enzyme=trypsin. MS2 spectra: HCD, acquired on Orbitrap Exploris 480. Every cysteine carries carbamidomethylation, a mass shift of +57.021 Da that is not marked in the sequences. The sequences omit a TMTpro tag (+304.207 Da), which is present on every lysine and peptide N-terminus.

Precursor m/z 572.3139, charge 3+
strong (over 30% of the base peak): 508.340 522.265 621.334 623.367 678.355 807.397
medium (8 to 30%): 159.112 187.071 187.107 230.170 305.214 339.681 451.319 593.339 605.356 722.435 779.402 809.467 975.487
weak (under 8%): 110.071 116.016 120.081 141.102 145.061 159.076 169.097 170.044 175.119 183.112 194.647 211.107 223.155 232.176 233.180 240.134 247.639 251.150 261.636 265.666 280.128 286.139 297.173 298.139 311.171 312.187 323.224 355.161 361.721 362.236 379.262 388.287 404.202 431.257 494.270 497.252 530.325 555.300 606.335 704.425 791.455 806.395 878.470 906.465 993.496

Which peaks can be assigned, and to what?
[(451.32, "y1"), (508.34, "y2"), (623.37, "y3"), (312.19, "y3++"), (722.44, "y4"), (361.72, "y4++"), (809.47, "y5"), (362.24, "b1"), (522.27, "b2"), (621.33, "b3"), (678.36, "b4"), (807.40, "b5"), (906.47, "b6"), (993.50, "b7"), (605.36, "y3-H2O"), (606.34, "y3-NH3"), (704.43, "y4-H2O"), (791.46, "y5-H2O"), (975.49, "b7-H2O"), (494.27, "a2"), (593.34, "a3"), (779.40, "a5"), (878.47, "a6"), (159.08, "internal GE-CO"), (159.11, "internal VS-CO"), (169.10, "internal VS-H2O"), (187.07, "internal GE"), (187.11, "internal VS"), (286.14, "internal VGE"), (305.21, "tag ion")]

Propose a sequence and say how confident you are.
#1 GCVGEVSVN[Deamidated]GK, 99%

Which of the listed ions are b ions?
b1, b2, b3, b4, b5, b6 and b7.

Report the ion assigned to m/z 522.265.
You are looking at b2 at m/z 522.265, which corresponds to the first 2 residues (GC), charge 1+.